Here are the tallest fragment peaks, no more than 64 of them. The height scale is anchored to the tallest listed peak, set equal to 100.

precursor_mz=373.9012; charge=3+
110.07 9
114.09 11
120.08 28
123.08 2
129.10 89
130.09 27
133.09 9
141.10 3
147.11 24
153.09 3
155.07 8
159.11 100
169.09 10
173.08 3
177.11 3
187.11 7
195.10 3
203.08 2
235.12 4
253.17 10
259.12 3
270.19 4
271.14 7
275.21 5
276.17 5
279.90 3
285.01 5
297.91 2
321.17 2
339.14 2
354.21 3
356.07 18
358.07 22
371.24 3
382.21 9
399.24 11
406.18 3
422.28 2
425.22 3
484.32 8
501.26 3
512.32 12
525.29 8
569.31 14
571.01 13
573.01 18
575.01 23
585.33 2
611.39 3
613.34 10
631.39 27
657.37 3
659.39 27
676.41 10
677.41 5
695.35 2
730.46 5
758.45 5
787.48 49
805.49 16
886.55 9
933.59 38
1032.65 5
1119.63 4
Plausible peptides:
- SVLRELFKK, 99%
Modified residues: none; Precursor error: +0.5 ppm; Intensity explained: 45%; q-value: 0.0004; Observed mass: 1118.682 Da; Order taken from the database: L3-E5
Annotated peaks: 120.08: imm. F | 129.10: y1-H2O | 130.09: y1-NH3 | 147.11: y1 | 159.11: a2 | 187.11: b2 | 275.21: y2 | 399.24: LRE internal | 422.28: y3 | 512.32: LREL internal | 585.33: b5 | 933.59: y7 | 1032.65: y8

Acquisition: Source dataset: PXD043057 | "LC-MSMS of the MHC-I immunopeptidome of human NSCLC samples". The sample was taken from Homo sapiens. Sample conditions: material: lung tumor tissue; clinical group: non-small cell lung carcinoma; extract: MHC class I immunoprecipitation (W6/32), eluted peptides. Keep in mind that nobody digested this sample with a protease before measuring it. Which instrument? orbitrap.